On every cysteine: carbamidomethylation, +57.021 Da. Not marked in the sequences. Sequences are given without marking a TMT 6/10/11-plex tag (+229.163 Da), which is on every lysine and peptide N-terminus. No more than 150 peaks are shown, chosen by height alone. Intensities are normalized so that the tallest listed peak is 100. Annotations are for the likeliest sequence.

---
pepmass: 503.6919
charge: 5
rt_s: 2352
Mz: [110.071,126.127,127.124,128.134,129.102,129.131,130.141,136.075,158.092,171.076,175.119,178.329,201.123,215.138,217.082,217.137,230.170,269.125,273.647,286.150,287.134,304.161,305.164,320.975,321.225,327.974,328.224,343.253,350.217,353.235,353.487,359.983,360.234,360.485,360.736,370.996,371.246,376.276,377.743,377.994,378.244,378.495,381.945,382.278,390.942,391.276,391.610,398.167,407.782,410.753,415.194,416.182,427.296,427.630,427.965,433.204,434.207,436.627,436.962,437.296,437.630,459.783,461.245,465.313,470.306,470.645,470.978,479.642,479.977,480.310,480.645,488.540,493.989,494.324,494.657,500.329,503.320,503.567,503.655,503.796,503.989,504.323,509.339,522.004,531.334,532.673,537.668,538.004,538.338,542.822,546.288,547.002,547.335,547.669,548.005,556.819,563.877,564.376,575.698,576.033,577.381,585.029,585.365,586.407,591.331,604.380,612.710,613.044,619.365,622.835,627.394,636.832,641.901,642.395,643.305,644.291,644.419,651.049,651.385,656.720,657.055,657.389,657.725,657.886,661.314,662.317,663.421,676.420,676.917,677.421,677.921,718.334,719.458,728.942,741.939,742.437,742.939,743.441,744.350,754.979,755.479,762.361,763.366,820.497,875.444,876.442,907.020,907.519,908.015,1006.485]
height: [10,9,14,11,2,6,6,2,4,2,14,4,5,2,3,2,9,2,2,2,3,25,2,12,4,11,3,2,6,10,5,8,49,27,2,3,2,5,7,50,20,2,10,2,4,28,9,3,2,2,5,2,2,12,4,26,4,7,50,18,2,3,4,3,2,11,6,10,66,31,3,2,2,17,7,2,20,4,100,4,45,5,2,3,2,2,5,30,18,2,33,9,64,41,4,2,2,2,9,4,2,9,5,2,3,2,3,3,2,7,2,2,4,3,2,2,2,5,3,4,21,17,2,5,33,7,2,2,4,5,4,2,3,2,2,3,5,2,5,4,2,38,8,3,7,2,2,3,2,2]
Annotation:
- 175.119: y1
- 304.161: y2
- 433.204: y3
- 546.288: y4
- 273.647: y4(2+)
- 661.314: y5
- 762.361: y6
- 875.444: y7
- 1006.485: y8
- 343.253: b1
- 407.782: b3(2+)
- 586.407: b4(2+)
- 391.276: b4(3+)
- 436.962: b5(3+)
- 719.458: b6(2+)
- 479.977: b6(3+)
- 754.979: b7(2+)
- 820.497: b8(2+)
- 547.335: b8(3+)
- 585.029: b9(3+)
- 657.055: b11(3+)
- 158.092: y1-NH3
- 286.150: y2-H2O
- 287.134: y2-NH3
- 415.194: y3-H2O
- 643.305: y5-H2O
- 644.291: y5-NH3
- 744.350: y6-H2O
- 215.138: int. IT
- 217.082: int. TD
- 110.071: immonium H
- 230.170: cleaved tag
- 126.127: reporter
- 127.124: reporter
- 128.134: reporter
- 129.131: reporter
- 130.141: reporter
- 305.164: y2+i
- 391.610: b4(3+)+i
- 434.207: y3+i
- 437.296: b5(3+)+i
- 437.630: b5(3+)+2i
- 480.310: b6(3+)+i
- 480.645: b6(3+)+2i
- 547.669: b8(3+)+i
- 548.005: b8(3+)+2i
- 585.365: b9(3+)+i
- 657.389: b11(3+)+i
- 657.725: b11(3+)+2i
- 662.317: y5+i
- 755.479: b7(2+)+i
- 763.366: y6+i
- 876.442: y7+i
Proposed sequence: LKNKHEAMITDLEER
Posterior probability: 99%
Modified residues: only the fixed ones
Molecular formula: C101[13C]12H191N26[15N]3O32S
Calculated mass: 2513.4244 Da
Backbone bonds with an ion: 13 of 14
Source protein: Myosin-9 (MYH9, P35579)
Species: Homo sapiens
Observed mass: 2513.423 Da

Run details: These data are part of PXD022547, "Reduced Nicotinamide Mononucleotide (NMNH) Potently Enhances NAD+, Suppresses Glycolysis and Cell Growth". Sample origin: Homo sapiens. Sample conditions: material: cultured cells. enzyme=trypsin. MS/MS on Orbitrap Fusion Lumos, fragmentation by HCD.